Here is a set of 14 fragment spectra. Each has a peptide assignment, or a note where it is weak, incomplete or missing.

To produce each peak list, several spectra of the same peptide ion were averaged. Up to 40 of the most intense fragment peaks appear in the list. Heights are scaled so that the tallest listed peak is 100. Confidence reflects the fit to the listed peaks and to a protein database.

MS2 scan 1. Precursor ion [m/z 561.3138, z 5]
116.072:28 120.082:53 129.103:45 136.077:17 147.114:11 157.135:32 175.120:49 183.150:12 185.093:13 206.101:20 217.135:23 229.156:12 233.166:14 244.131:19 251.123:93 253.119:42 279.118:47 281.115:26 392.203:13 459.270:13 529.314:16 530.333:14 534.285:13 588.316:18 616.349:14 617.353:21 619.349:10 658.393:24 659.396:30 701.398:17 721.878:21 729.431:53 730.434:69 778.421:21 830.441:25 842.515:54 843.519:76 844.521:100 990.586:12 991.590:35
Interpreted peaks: 120.082 -> Imm-F, 129.103 -> y1-H2O, 136.077 -> Imm-Y, 147.114 -> y1, 617.353 -> b11++, 701.398 -> precursor++++, 990.586 -> y18++
Top candidate: KYFPDATILALTTNEKTAHQLVLSK [60%]; else something unlisted [40%]

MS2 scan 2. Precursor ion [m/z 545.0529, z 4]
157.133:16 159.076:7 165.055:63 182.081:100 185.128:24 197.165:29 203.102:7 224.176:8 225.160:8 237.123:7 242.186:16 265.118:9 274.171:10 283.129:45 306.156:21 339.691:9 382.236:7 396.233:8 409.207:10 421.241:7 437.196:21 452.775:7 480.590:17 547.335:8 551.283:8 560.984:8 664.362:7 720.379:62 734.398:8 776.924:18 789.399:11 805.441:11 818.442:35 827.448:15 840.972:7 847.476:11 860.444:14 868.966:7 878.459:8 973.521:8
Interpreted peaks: 182.081 -> y1, 224.176 -> b2-H2O, 225.160 -> b2-NH3, 242.186 -> b2, 265.118 -> y2-H2O, 274.171 -> b5++, 283.129 -> y2, 306.156 -> internal PAH, 339.691 -> b6++, 396.233 -> b7++, 437.196 -> internal PAHM, 452.775 -> b8++, 547.335 -> b5, 560.984 -> b15+++, 840.972 -> b15++
Top candidate: KIPAHMIIIASHRPDITTY [90%]
Modifications: none
Source protein: Universal stress protein F (uspF, P37903)
Stretches of unproven order: K1-I2, P3-H5, I9-D15, I16-T17

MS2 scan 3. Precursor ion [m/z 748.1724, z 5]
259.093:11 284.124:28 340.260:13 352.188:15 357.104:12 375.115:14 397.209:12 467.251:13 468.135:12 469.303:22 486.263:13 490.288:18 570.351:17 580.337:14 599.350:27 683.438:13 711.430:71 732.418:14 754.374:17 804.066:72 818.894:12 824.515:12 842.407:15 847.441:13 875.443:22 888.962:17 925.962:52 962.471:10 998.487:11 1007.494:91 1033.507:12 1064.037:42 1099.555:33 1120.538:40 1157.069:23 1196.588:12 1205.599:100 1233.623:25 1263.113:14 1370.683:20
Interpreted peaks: 259.093 -> internal EE, 284.124 -> internal PDA, 340.260 -> b3, 375.115 -> internal DGSD, 397.209 -> internal PDAL, 469.303 -> b4, 490.288 -> y4, 580.337 -> b5-H2O, 683.438 -> a6, 711.430 -> b6, 732.418 -> y6, 754.374 -> y13++, 804.066 -> y21+++, 818.894 -> y14++, 824.515 -> b7, 842.407 -> y22+++, 847.441 -> y7, 875.443 -> y15++, 925.962 -> y16++, 962.471 -> y8, 998.487 -> y17-H2O++, 1007.494 -> y17++, 1033.507 -> y9, 1064.037 -> y18++, 1099.555 -> y19++, 1120.538 -> y10, 1157.069 -> y20++, 1196.588 -> y21-H2O++, 1205.599 -> y21++, 1233.623 -> y11, 1263.113 -> y22++, 1370.683 -> y12
Top candidate: LIIEELLEDGSDPDALYTIEHHLSADDLETLEK [99%]
Modifications: none
Source protein: Regulator of ribonuclease activity B (rraB, P0AF90)
Stretches of unproven order: E5-L6, E8-S11, L28-E29, T30-K33

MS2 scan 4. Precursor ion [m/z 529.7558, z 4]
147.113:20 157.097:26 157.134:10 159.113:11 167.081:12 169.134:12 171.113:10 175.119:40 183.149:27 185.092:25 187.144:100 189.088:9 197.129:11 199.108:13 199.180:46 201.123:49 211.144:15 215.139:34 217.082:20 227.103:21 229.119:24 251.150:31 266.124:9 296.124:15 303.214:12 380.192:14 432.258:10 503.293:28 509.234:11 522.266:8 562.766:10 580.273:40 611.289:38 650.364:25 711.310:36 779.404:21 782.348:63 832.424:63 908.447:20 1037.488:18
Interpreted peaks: 147.113 -> y1, 251.150 -> b2, 303.214 -> y2, 380.192 -> b3, 432.258 -> y3, 503.293 -> y4, 509.234 -> b4, 562.766 -> y9++, 580.273 -> b5, 611.289 -> y10++, 650.364 -> y5, 711.310 -> b6, 779.404 -> y6, 782.348 -> b7, 908.447 -> y7, 1037.488 -> y8
Top candidate: LHEEAMALPSEEEFAERK [99%]
Modifications: none
Source protein: Ribonuclease E (rne, P21513)
Stretches of unproven order: L1-H2

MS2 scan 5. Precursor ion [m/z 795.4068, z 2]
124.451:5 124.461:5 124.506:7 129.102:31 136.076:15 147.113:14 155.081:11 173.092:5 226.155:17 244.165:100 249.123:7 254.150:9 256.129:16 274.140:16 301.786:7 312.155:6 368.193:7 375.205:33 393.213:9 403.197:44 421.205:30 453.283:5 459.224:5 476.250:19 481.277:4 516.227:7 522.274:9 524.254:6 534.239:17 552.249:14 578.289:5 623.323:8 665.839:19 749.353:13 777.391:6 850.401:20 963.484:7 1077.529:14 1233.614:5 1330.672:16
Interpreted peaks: 254.150 -> internal PGV, 368.193 -> internal PGVN, 403.197 -> y4-NH3, 481.277 -> internal PGVNL, 578.289 -> y6, 665.839 -> y14++, 749.353 -> y8, 850.401 -> y9, 963.484 -> y10, 1077.529 -> y11, 1233.614 -> y13, 1330.672 -> y14
Top candidate: KMPGVNLTGNSASGTR [90%]
Modifications: none
Stretches of unproven order: K1-M2, G4-V5, G9-N10, S11-R16

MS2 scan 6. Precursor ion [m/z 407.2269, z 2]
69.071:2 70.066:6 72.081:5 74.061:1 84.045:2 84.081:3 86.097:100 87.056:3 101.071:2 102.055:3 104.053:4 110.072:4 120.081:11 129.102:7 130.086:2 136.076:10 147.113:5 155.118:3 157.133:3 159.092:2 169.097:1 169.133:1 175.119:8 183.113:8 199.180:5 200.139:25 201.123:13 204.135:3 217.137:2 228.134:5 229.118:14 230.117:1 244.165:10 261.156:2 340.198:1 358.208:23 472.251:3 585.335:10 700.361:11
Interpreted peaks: 70.066 -> Imm-P, 84.081 -> Imm-K-NH3, 86.097 -> Imm-L/I, 87.056 -> Imm-N, 129.102 -> y1-H2O, 130.086 -> y1-NH3, 147.113 -> y1, 200.139 -> internal LN-CO, 201.123 -> a2, 204.135 -> y2, 228.134 -> internal LN, 229.118 -> b2, 230.117 -> b2 13C, 261.156 -> y3, 340.198 -> y4-H2O, 358.208 -> y4, 472.251 -> y5, 585.335 -> y6, 700.361 -> y7
Top candidate: LDLNPGGK [99%]
Modifications: none
Source protein: Lipophilic envelope-spanning tunnel protein B (letB, P76272)
Stretches of unproven order: none

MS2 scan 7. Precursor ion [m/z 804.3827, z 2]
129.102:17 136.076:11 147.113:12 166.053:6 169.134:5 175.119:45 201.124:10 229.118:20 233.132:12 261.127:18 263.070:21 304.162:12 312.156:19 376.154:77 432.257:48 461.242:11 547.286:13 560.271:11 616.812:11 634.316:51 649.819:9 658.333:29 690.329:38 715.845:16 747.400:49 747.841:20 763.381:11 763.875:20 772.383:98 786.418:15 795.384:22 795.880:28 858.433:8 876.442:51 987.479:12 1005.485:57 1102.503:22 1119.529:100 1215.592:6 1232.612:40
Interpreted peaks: 175.119 -> y1, 201.124 -> a2, 229.118 -> b2, 233.132 -> internal M(+15.99)L-CO, 261.127 -> internal M(+15.99)L, 263.070 -> internal DM(+15.99), 304.162 -> y2, 312.156 -> b3-CH4SO, 376.154 -> b3, 432.257 -> y3, 547.286 -> y4, 560.271 -> y9++, 616.812 -> y10++, 634.316 -> y5, 658.333 -> y11-CH4SO++, 690.329 -> y11++, 715.845 -> y12-CH4SO++, 747.400 -> y6, 747.841 -> y12++, 772.383 -> precursor-CH4SO++, 795.384 -> precursor-H2O++, 795.880 -> precursor-H2O++ 13C, 858.433 -> y7-H2O, 876.442 -> y7, 987.479 -> y8-H2O, 1005.485 -> y8, 1102.503 -> y9-NH3, 1119.529 -> y9, 1215.592 -> y10-NH3, 1232.612 -> y10
Top candidate: LDM(+15.99)LNEELSDKER [99%]
Modifications: oxidation on M3
Source protein: Chaperone protein ClpB (clpB, P63284)
Stretches of unproven order: none

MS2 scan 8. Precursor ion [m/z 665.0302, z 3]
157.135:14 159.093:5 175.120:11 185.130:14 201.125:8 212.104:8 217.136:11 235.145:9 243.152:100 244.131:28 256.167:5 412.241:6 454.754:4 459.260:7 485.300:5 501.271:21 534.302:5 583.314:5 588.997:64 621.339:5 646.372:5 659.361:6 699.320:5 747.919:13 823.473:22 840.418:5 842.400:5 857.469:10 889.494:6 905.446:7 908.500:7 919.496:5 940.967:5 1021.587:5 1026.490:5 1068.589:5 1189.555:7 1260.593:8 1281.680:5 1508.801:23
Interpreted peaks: 157.135 -> internal LA-CO, 175.120 -> y1, 185.130 -> internal LA, 201.125 -> a2, 243.152 -> y4++, 454.754 -> b8++, 485.300 -> y4, 534.302 -> y9-H2O++, 588.997 -> y15+++, 659.361 -> precursor-NH3+++, 747.919 -> y13++, 842.400 -> y7-NH3, 908.500 -> b8, 1021.587 -> b9, 1508.801 -> b13
Top candidate: LDNRPLAQLLQMDGPRR [90%]
Modifications: none
Source protein: Sigma-E factor regulatory protein RseB (rseB, P0AFX9)
Stretches of unproven order: L1-D2, N3-R4, P5-Q8, L10-D13, G14-R16

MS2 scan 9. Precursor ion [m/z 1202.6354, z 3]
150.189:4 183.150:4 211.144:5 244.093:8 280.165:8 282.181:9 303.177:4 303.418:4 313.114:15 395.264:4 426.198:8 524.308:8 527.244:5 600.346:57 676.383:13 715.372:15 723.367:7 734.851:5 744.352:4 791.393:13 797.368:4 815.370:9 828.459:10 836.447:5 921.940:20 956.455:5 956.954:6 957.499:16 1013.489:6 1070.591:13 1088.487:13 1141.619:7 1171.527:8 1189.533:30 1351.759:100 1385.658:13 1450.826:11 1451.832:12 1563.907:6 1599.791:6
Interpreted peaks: 183.150 -> internal PL-CO, 211.144 -> internal PL, 244.093 -> internal NE, 282.181 -> internal PLA, 303.177 -> y2, 395.264 -> internal PLAL, 524.308 -> internal PLALE, 600.346 -> y5, 676.383 -> y12++, 715.372 -> y6, 797.368 -> b9-H2O, 815.370 -> b9, 828.459 -> y7, 957.499 -> y8, 1070.591 -> y9, 1088.487 -> b11, 1141.619 -> y10, 1171.527 -> b12-H2O, 1189.533 -> b12, 1351.759 -> y12, 1385.658 -> b14, 1450.826 -> y13, 1451.832 -> y13 13C, 1563.907 -> y14, 1599.791 -> b16
Top candidate: LGATC(+57.02)GPSAC(+57.02)ITPVTINESLLVPLALEIDPTVQR [90%]
Modifications: carbamidomethylation on C5 and carbamidomethylation on C10
Stretches of unproven order: L1-A9, C10-I11, P13-V14, T15-I16, N17-L20, P23-L24, P30-V32, Q33-R34

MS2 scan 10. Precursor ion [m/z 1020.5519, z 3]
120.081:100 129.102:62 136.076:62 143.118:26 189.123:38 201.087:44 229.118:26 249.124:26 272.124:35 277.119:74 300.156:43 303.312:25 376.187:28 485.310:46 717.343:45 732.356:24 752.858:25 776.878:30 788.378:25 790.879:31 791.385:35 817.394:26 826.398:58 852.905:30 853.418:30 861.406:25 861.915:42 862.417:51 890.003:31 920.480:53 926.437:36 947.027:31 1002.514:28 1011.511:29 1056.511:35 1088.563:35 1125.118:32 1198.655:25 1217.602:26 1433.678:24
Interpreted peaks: 120.081 -> Imm-F, 136.076 -> Imm-Y, 485.310 -> b5, 890.003 -> b18++, 947.027 -> b19++, 1125.118 -> b22++, 1198.655 -> b23++
Top candidate: KITAAPVVDENGKLTGAINLQDFYQAGII [60%]; else something unlisted [40%]

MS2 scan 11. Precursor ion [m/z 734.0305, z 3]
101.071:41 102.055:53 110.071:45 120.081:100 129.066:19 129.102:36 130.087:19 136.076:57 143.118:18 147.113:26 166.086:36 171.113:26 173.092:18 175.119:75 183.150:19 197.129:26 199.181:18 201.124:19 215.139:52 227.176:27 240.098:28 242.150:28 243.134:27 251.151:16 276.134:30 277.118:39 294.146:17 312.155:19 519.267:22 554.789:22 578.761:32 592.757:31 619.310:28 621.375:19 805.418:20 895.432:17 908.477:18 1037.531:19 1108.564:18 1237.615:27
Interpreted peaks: 101.071 -> Imm-Q, 102.055 -> Imm-E, 110.071 -> Imm-H, 120.081 -> Imm-F, 166.086 -> y1, 276.134 -> y2-H2O, 277.118 -> y2-NH3, 294.146 -> y2, 519.267 -> b9++, 554.789 -> b10++, 619.310 -> b11++, 621.375 -> b5, 908.477 -> b8, 1037.531 -> b9, 1108.564 -> b10, 1237.615 -> b11
Top candidate: KHEIISEAEAEVAEIQEQF [90%]
Modifications: none
Source protein: DNA-directed RNA polymerase subunit beta' (rpoC, P0A8T7)
Stretches of unproven order: K1-I5, S6-A8, V12-E17

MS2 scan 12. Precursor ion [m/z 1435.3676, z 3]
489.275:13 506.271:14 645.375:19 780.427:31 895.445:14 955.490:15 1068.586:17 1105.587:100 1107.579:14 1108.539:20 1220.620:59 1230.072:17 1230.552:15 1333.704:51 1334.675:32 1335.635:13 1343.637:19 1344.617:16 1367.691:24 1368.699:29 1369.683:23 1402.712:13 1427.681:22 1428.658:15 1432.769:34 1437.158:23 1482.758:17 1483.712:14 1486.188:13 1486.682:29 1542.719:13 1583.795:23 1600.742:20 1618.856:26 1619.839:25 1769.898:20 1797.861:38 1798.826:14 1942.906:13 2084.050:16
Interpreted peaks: 780.427 -> y7, 895.445 -> y8, 955.490 -> b8, 1068.586 -> b9, 1105.587 -> y10, 1108.539 -> b20++, 1220.620 -> y11, 1230.072 -> b22++, 1333.704 -> y12, 1343.637 -> b24++, 1427.681 -> b12, 1432.769 -> y13, 1486.188 -> b26++, 1486.682 -> b26++ 13C, 1542.719 -> b27++, 1618.856 -> y14, 1619.839 -> y14 13C, 1942.906 -> b17, 2084.050 -> b19-NH3
Top candidate: KSYPQHTIITEESGELEGTDQDVQWVIDPLDGTTNFIK [90%]
Modifications: none
Source protein: Nus factor SuhB (suhB, P0ADG4)
Stretches of unproven order: K1-I8, T10-E12, S13-E17, G18-D20, Q21-D22, V23-Q24, P29-L30, G32-K38

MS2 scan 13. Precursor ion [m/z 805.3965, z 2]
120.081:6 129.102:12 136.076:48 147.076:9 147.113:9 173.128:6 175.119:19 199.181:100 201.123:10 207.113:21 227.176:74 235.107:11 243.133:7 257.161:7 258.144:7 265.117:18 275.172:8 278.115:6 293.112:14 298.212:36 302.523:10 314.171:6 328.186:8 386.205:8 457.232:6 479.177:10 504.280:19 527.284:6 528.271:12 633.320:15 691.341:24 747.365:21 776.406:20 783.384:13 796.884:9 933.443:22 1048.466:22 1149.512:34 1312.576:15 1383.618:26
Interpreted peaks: 129.102 -> y1-H2O, 136.076 -> Imm-Y, 147.113 -> y1, 199.181 -> a2, 207.113 -> internal AY-CO, 227.176 -> b2, 235.107 -> internal AY, 257.161 -> y2-H2O, 258.144 -> y2-NH3, 265.117 -> internal YT, 275.172 -> y2, 298.212 -> b3, 386.205 -> y3-NH3, 504.280 -> y4, 633.320 -> y5, 747.365 -> y6, 796.884 -> precursor-NH3++, 933.443 -> y7, 1048.466 -> y8, 1149.512 -> y9, 1312.576 -> y10, 1383.618 -> y11
Top candidate: LIAYTDWNETQQK [99%]
Modifications: none
Source protein: Glycerophosphodiester phosphodiesterase, periplasmic (glpQ, P09394)
Stretches of unproven order: T10-Q11

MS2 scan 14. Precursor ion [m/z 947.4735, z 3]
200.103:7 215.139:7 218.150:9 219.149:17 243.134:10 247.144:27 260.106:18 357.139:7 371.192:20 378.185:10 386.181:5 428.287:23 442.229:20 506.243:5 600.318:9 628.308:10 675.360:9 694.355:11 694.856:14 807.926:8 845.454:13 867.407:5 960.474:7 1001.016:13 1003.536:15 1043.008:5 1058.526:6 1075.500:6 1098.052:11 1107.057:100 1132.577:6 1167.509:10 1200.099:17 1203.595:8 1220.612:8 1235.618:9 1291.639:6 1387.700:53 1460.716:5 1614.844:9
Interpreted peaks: 200.103 -> internal QA, 215.139 -> a2, 243.134 -> b2, 371.192 -> b3, 386.181 -> internal QAW, 442.229 -> b4, 600.318 -> a5, 628.308 -> b5, 807.926 -> y14++, 845.454 -> y7, 960.474 -> y8, 1001.016 -> y18++, 1058.526 -> y19++, 1075.500 -> y9, 1098.052 -> y20-H2O++, 1107.057 -> y20++, 1200.099 -> y21++, 1203.595 -> y10, 1235.618 -> y22++, 1614.844 -> y14
Top candidate: LEQAWPDSLADGQLIKDDEGRDQLK [90%]
Modifications: none
Source protein: Glucans biosynthesis glucosyltransferase H (mdoH, P62517)
Stretches of unproven order: L1-E2, S8-D11, G12-I15, E19-K25

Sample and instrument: Derived from Escherichia coli. Precursor fragmentation: HCD.